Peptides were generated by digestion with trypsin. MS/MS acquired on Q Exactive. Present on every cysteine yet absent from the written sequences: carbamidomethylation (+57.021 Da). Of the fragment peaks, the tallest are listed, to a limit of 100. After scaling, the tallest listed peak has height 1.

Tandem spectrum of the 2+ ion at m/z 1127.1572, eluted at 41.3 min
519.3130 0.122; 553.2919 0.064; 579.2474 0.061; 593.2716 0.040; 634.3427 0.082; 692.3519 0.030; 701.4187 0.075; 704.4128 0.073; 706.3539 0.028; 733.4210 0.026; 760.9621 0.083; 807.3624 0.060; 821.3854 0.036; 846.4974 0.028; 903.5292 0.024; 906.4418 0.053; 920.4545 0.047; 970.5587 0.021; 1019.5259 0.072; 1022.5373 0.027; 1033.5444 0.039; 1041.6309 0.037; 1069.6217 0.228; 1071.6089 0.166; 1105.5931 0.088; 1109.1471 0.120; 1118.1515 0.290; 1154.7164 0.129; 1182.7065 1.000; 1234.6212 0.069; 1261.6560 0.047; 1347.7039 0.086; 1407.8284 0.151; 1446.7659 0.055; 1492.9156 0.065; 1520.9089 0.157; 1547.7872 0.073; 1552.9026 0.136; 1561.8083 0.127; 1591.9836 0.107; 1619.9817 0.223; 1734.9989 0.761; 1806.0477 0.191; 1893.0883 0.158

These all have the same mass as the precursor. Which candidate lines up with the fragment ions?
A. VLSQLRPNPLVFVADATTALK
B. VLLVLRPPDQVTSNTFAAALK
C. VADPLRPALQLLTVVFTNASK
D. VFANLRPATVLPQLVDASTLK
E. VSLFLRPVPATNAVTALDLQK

D
The matched b and y ions number 0 for A, 0 for B, 0 for C, 19 for D and 1 for E.

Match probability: 0.99
What each peak is:
* 1182.71 = b11
* 1735.00 = b16
* 1118.15 = precursor-H2O 2+
* 1069.62 = b10
* 1619.98 = b15
* 1806.05 = b17
* 1071.61 = y10
* 1893.09 = b18
* 1520.91 = b14
* 1407.83 = b13
* 1552.90 = y15
* 1154.72 = a11
* 519.31 = y5
* 1591.98 = a15
* 760.96 = b14 2+
* 634.34 = y6
* 701.42 = b6
* 704.41 = b13 2+
* 1492.92 = a14
* 1041.63 = a10
* 846.50 = y8
* 733.42 = y7
* 903.53 = b17 2+
* 970.56 = b9